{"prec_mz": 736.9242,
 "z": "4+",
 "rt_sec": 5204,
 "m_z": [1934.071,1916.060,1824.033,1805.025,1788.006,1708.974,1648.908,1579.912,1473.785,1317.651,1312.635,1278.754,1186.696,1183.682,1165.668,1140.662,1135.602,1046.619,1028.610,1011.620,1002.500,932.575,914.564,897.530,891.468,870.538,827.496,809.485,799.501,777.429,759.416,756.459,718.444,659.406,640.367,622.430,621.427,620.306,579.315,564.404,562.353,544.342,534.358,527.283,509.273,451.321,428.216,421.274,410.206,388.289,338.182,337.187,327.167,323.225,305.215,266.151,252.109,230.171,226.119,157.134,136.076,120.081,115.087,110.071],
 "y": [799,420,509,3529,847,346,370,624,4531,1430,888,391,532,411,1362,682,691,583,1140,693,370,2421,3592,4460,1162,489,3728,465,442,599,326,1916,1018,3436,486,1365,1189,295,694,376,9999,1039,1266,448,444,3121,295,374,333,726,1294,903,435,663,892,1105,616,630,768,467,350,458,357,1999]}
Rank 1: unassigned

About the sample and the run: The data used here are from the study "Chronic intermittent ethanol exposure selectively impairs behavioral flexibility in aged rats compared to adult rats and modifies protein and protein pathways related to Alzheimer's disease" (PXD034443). Taxon: Rattus norvegicus. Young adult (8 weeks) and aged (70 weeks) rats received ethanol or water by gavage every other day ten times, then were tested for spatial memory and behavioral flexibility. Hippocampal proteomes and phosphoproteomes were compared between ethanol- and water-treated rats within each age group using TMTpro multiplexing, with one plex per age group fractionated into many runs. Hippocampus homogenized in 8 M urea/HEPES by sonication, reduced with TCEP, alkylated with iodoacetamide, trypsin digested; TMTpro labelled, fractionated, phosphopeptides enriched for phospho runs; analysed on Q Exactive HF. Experimental condition: material: hippocampus; time: young adult (8 weeks old at start); tmt mix: ethanol gavage and water gavage rats; fraction: 3. The digestion used trypsin. The instrument used was Q Exactive HF.